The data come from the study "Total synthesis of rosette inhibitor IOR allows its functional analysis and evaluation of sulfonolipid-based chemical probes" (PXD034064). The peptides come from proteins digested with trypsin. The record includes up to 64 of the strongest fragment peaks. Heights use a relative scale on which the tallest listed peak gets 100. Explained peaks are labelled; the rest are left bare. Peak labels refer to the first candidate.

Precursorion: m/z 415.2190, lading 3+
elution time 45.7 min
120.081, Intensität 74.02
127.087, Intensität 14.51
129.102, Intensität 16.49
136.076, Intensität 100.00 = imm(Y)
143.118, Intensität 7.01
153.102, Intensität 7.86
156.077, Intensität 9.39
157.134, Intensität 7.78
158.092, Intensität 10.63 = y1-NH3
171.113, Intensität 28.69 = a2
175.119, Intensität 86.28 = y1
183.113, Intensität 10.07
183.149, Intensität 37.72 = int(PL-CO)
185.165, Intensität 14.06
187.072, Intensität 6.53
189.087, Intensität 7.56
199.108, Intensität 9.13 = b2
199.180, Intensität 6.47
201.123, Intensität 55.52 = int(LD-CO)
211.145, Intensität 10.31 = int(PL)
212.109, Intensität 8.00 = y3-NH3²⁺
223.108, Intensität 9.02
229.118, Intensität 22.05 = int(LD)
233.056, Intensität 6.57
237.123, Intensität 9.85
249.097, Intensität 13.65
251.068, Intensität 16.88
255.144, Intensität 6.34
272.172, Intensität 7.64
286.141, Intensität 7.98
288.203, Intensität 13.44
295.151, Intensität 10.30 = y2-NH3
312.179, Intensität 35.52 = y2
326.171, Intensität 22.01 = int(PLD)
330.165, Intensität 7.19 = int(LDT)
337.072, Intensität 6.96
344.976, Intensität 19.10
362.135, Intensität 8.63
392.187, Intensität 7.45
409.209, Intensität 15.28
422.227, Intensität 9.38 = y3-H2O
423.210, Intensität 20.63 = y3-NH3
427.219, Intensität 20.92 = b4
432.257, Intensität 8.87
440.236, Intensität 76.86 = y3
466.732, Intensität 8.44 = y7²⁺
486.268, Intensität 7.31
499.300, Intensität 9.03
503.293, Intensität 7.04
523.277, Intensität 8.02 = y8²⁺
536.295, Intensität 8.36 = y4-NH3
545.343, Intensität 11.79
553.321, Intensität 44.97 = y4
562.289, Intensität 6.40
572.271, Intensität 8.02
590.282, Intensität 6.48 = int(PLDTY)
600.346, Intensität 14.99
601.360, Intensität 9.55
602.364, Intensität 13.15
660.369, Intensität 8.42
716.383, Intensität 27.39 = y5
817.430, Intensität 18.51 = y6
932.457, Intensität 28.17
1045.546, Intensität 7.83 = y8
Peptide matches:
  TPLDTYIQHR (0.99)
Modifications: none
Formula: C55H86N16O17
Calculated mass: 1242.6357 Da
Protein's organism: Salpingoeca rosetta
Measured neutral mass: 1242.635 Da
Order not fixed by the main ion series: T1-P2